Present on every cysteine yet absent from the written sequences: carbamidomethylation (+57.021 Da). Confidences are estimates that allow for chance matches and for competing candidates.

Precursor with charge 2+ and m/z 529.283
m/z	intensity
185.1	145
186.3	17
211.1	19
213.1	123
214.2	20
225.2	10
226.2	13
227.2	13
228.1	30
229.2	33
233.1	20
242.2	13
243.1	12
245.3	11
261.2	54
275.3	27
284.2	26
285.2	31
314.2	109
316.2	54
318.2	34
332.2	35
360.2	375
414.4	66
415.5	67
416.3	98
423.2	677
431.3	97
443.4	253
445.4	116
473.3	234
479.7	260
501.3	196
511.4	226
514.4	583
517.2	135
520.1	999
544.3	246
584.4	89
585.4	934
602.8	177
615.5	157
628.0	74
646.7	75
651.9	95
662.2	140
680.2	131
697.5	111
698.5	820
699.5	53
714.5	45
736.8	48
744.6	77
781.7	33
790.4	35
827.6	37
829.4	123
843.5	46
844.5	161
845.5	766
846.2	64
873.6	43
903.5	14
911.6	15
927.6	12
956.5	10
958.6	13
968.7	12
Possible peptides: {"VLM(ox)IAAEER(+10)": 0.99}
PTMs: oxidation on M3 and a heavy SILAC label on R9
Formula: C38[13C]6H78N8[15N]4O15S
Calculated mass: 1056.5513 Da
Explained intensity: 69%
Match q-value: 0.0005
Species: Staphylococcus aureus
Peak labels: 185.1 -> y_1 or a_2, 213.1 -> b_2, 314.2 -> y_2, 332.2 -> a_3, 360.2 -> b_3, 423.2 -> y_7++, 443.4 -> y_3, 445.4 -> a_4, 473.3 -> b_4, 514.4 -> y_4, 520.1 -> p-H2O++, 544.3 -> b_5, 585.4 -> y_5, 615.5 -> b_6, 698.5 -> y_6, 699.5 -> y_6 M+1, 744.6 -> b_7, 827.6 -> y_7-H2O, 845.5 -> y_7, 873.6 -> b_8

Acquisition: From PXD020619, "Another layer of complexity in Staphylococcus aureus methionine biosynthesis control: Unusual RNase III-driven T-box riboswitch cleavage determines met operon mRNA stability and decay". The sample was sourced from Staphylococcus aureus subsp. aureus str. Newman. The sample: strain: Newman; material: cells; medium: chemically defined medium without methionine; treatment: methionine addition after methionine deprivation; dose: 10 mM methionine. Digestion was done with trypsin. The fragment scans are low resolution (about ±0.5 m/z).